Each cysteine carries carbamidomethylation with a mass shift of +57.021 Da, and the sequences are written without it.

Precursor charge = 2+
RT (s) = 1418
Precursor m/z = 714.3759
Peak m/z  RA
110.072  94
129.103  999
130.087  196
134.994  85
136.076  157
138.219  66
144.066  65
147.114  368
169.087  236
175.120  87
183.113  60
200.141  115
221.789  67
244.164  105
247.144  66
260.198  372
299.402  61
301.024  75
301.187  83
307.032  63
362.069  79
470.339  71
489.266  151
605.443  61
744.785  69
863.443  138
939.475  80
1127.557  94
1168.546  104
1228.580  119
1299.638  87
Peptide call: KATTYSSTVNDIK - 0.99
Precursor error: +4.8 ppm
Share of listed intensity explained: 67%
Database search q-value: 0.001
Neutral mass: 1426.737 Da
Order not fixed by the main ion series: T4-Y5, S6-V9, N10-D11
Ion assignments:
129.103  y1-H2O
130.087  y1-NH3
136.076  imm Y
147.114  y1
183.113  b2-NH3
200.141  b2
260.198  y2
301.187  b3
489.266  y4
863.443  y8
939.475  b9
1127.557  y10
1168.546  b11
1299.638  y12

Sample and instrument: Species listed for the study: Candidatus Kuenenia stuttgartensis and Candidatus Brocadia sapporoensis. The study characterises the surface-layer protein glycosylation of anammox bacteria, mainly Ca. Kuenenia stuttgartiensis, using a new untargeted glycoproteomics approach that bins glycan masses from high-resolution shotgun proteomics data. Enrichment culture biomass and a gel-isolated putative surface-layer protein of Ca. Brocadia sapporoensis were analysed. The sample: material: enrichment culture biomass. Proteolysis: trypsin. The measurements used Q Exactive as the mass spectrometer and HCD for fragmentation.